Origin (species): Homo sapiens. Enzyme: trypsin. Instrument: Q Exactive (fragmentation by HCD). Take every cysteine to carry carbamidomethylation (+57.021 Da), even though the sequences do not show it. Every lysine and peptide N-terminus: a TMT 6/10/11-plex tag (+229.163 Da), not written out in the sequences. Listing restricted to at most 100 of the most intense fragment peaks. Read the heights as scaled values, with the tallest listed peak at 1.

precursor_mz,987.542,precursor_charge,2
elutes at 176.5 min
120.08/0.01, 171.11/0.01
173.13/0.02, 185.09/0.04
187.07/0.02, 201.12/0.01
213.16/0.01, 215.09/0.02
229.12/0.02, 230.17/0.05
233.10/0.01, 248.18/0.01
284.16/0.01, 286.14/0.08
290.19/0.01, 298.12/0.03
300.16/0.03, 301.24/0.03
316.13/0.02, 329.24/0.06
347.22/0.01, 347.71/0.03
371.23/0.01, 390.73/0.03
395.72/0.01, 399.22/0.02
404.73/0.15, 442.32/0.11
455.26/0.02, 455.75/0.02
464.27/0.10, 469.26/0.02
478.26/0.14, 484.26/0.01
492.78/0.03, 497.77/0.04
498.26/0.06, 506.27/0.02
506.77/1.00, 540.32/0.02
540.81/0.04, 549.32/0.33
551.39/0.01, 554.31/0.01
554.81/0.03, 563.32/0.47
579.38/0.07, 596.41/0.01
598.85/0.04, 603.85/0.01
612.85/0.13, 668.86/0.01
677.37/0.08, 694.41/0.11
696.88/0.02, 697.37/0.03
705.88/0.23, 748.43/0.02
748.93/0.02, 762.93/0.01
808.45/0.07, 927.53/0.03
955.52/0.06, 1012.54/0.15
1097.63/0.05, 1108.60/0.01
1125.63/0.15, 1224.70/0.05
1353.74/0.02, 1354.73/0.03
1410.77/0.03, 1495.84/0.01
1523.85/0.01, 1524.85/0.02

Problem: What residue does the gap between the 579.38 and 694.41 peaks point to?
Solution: Taking the difference yields 115.03, in agreement with aspartate (D), residue mass 115.03.

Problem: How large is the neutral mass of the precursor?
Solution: The neutral mass is 1973.069 Da, from (m/z − 1.00728) × 2.

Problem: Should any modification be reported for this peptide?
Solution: Negative.

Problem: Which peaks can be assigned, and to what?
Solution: 120.08 (immonium F) | 171.11 (int. GI) | 187.07 (int. EG) | 201.12 (y2-H2O) | 213.16 (int. IV) | 215.09 (int. MT-H2O) | 229.12 (int. VE) | 230.17 (tag ion) | 233.10 (int. MT) | 286.14 (int. VEG) | 300.16 (int. EGL) | 301.24 (a1) | 329.24 (b1) | 399.22 (int. GIVE) | 442.32 (b2) | 551.39 (a3) | 554.31 (b8-H2O 2+) | 554.81 (b8-NH3 2+) | 563.32 (b8 2+) | 579.38 (b3) | 603.85 (b9-H2O 2+) | 612.85 (b9 2+) | 668.86 (b10-NH3 2+) | 677.37 (b10 2+) | 694.41 (b4) | 696.88 (b11-H2O 2+) | 697.37 (b11-NH3 2+) | 705.88 (b11 2+) | 808.45 (b5) | 927.53 (a6) | 955.52 (b6) | 1012.54 (b7) | 1097.63 (a8) | 1108.60 (b8-NH3) | 1125.63 (b8) | 1224.70 (b9) | 1353.74 (b10) | 1354.73 (b10 iso1) | 1410.77 (b11) | 1495.84 (a12) | 1523.85 (b12) | 1524.85 (b12 iso1)

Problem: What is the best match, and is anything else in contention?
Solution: {"VIHDNFGIVEGLMTTV": 0.90}